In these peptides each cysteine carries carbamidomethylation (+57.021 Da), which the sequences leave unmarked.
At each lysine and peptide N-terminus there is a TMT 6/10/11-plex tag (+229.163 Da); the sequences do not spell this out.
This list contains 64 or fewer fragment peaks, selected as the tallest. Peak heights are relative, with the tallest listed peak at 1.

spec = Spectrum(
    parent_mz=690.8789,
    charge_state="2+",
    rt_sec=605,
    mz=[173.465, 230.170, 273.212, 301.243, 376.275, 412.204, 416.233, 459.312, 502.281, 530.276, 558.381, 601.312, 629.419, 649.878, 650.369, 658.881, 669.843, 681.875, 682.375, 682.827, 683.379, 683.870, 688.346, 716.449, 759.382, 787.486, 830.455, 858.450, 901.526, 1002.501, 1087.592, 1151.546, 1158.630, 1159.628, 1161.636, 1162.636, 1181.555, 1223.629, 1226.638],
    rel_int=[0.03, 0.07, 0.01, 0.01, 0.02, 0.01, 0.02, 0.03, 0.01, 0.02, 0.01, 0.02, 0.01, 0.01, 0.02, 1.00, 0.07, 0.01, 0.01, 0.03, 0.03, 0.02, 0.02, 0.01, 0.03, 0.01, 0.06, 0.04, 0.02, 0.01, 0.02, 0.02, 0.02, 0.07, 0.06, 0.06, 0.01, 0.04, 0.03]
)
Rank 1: GENASAVM[Oxidation]K - 90%
Mods: oxidation on M8 | Theoretical neutral mass: 1379.7484 Da | Precursor error: -3.8 ppm | Intensity explained: 71% | Bond coverage: 7 of 8 | Protein match: asparagine--tRNA ligase (CTHT_0069950, G0SHG6) | Position in protein: 275-283 | Neutral mass: 1379.743 Da
Peaks accounted for: 658.881 (prec-CH4SO^2); 230.170 (intact tag); 830.455 (a7); 858.450 (b7); 759.382 (b6); 459.312 (y2-CH4SO); 376.275 (y1); 416.233 (b2); 601.312 (b4); 688.346 (b5); 530.276 (b3); 901.526 (y7-CH4SO); 629.419 (y4-CH4SO); 682.375 (prec-H2O^2+i); 558.381 (y3-CH4SO); 787.486 (y6-CH4SO); 681.875 (prec-H2O^2); 502.281 (a3); 716.449 (y5-CH4SO)

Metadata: Organism: Thermochaetoides thermophila. Recorded for this sample: strain: CGMCC 3.17990; material: mycelium; medium: CCM medium; time: 3 days growth; temperature: 30, 50 and 55 °C mixed in one TMT set; fraction: 14. Proteins were subjected to digestion with trypsin. The instrument in this experiment was Q Exactive Plus; ions were fragmented by HCD.